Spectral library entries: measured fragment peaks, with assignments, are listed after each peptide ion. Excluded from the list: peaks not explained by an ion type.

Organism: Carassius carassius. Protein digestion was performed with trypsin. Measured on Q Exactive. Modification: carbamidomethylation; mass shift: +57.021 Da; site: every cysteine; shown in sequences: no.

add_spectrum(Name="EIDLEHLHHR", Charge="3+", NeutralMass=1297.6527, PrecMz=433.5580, peak_mz=[1056.531,699.378,449.237,941.503,828.424,810.407,562.321,175.119,312.178,215.139,201.123,495.220,225.122,251.150,519.766,380.192,267.109,249.098,520.258,229.117,340.149,223.155,362.181,243.135,295.151,314.507,462.250], intensity=[100.0,60.9,41.2,36.3,32.8,32.1,29.8,19.6,16.8,16.7,15.0,9.7,8.6,5.9,5.9,5.8,5.4,5.3,5.1,4.1,3.8,2.9,2.6,1.6,1.6,1.3,1.2], ann=["y8","y5","y3","y7","y6","y6-H2O","y4","y1","y2","a2","int ID-CO","int DLEH","y3(2+)","int HL","y8-H2O(2+)","int LEH","int EH","int EH-H2O","y8-NH3(2+)","int ID","b3-H2O","int HL-CO","int LEH-H2O","b2","y2-NH3","y7(3+)","y7-H2O(2+)"])
P(correct): 99%

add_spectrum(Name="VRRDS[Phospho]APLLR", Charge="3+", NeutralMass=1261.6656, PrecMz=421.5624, peak_mz=[527.304,596.326,1262.670,498.338,638.399,667.361,439.255,569.380,175.119,401.287,249.673,288.202,495.794], intensity=[100.0,92.4,87.5,84.1,52.4,40.5,25.1,24.1,21.7,6.5,5.7,5.2,5.0], ann=["b4","b5-H3PO4","precursor","y4","y6-H3PO4","b6-H3PO4","b8-H3PO4(2+)","y5","y1","y3","y4(2+)","y2","b9-H3PO4(2+)"])
P(correct): 99%

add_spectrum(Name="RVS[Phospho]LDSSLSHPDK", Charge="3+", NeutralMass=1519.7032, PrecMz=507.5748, peak_mz=[359.192,583.284,553.309,783.400,438.281,696.369,256.177,720.309,651.288,727.370,638.815,325.197,640.339,870.438,173.128,341.183,807.339,262.140,1007.454,348.688,225.098,292.145,478.237,435.718,338.184,392.204,277.158,201.123], intensity=[100.0,68.3,68.0,34.8,33.2,32.1,31.4,24.5,23.6,23.2,20.6,16.6,12.9,11.1,10.5,9.6,9.0,9.0,8.9,8.7,8.5,7.8,7.0,6.8,6.5,6.1,5.8,5.5], ann=["y3","y5","b5-H3PO4","y7","b4-H3PO4","y6","b2","b6-H2O","b5","b7-H3PO4","b12-H3PO4(2+)","b3-H3PO4","b6-H3PO4","y8","int SL-CO","y3-H2O","b7-H2O","y2","b9-H2O","y6(2+)","int SH","y5(2+)","y4-H2O","y8(2+)","int LSH","y7(2+)","b5-H3PO4(2+)","int SL"])
P(correct): 99%

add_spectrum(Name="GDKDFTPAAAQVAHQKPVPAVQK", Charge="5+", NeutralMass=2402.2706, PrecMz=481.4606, peak_mz=[1739.996,542.329,1571.899,738.448,1642.945,1500.861,169.097,563.244,1301.760,636.297,664.293,240.133,646.281,1202.694,416.176,257.160,258.144,275.171,311.172,1131.667,374.240,535.252,332.649,715.422,439.227,538.297,398.166,866.552,706.899,445.275,244.128], intensity=[100.0,89.2,41.5,35.6,27.8,27.1,24.8,21.7,21.5,20.2,16.2,15.7,11.6,10.5,10.0,9.7,8.2,8.1,8.1,7.6,5.5,5.4,4.7,4.4,4.4,4.3,4.2,4.0,4.0,3.9,3.8], ann=["y17","y5","y15","y7","y16","y14","int PA","b5","y12","a6","b6","int PAA","b6-H2O","y11","b4","y2-H2O","y2-NH3","y2","int PAAA","y10","y3","a5","b6(2+)","y13(2+)","int PAAAQ","int PAAAQV","b4-H2O","y8","y13-NH3(2+)","y4","int DK"])
P(correct): 99%

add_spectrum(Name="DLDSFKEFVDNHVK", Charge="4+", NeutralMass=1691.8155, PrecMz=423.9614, peak_mz=[201.123,612.309,711.383,367.137,497.283,466.203,175.072,969.475,595.286,858.449,246.180,229.118,249.145,558.291,209.139,356.191,203.067,276.170,480.256,237.134,252.110], intensity=[100.0,50.1,21.7,18.8,16.3,14.2,11.4,9.3,9.2,7.8,5.8,5.2,5.1,4.7,4.6,4.5,4.5,4.2,3.8,2.8,2.5], ann=["a2","y5","y6","int DNH","y4","int VDNH","int DS-CO","y8-H2O","y5-NH3","y7","y2","b2","y4(2+)","y9(2+)","int HV-CO","y6(2+)","int DS","int FK","y4-NH3","int HV","int NH"])
P(correct): 99%